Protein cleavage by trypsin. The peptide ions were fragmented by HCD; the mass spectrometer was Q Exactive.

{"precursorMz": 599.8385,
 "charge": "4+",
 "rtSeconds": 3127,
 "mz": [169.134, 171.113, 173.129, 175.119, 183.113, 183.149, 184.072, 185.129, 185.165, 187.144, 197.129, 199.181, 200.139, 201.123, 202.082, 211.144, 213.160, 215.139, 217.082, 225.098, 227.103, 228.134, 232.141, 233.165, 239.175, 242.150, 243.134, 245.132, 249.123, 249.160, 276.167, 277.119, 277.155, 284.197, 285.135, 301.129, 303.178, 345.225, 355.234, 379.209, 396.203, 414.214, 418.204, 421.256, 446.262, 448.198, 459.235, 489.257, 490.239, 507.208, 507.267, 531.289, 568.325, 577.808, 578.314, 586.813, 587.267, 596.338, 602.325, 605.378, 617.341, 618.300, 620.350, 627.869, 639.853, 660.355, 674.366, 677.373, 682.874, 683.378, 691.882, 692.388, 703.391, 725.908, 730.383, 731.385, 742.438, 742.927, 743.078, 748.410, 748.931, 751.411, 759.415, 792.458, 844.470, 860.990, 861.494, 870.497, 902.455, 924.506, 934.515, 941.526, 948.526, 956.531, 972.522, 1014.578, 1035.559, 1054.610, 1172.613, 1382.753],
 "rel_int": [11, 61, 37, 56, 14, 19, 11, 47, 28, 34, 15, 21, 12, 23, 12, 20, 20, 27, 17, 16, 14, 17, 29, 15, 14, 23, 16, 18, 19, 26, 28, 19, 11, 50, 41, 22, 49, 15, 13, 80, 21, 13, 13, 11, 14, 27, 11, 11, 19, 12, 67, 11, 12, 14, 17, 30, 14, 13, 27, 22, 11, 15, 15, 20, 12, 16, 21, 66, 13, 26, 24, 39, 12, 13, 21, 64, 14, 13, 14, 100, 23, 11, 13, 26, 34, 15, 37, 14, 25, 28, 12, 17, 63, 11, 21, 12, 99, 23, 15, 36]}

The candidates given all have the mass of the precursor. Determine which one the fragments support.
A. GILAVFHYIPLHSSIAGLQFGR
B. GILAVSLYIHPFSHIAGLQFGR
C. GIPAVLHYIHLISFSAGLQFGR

The peptide is GILAVFHYIPLHSSIAGLQFGR (A). b and y ions that find a matching peak: 18 for A, 11 for B and 8 for C.

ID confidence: high, 99%
Annotation:
  175.119 y1
  232.141 y2
  379.209 y3
  507.267 y4
  620.350 y5
  677.373 y6
  748.410 y7
  861.494 y8
  948.526 y9
  1035.559 y10
  1172.613 y11
  586.813 y11^2+
  1382.753 y13
  691.882 y13^2+
  171.113 b2
  284.197 b3
  355.234 b4
  1014.578 b9
  489.257 y4-18
  490.239 y4-17
  731.385 y7-17
  844.470 y8-17
  577.808 y11-18^2+
  682.874 y13-18^2+
  759.415 b14-18^2+
  173.129 SI-28 internal
  183.113 SI-18 internal
  183.149 IP-28 internal
  185.129 LA internal
  201.123 SI internal
  211.144 IP internal
  225.098 HS internal
  242.150 LQ internal
  249.160 YI-28 internal
  277.155 YI internal
  285.135 FH internal
  301.129 HY internal
  414.214 HYI internal
  448.198 FHY internal
  578.314 y11-18^2+ iso1
  692.388 y13^2+ iso1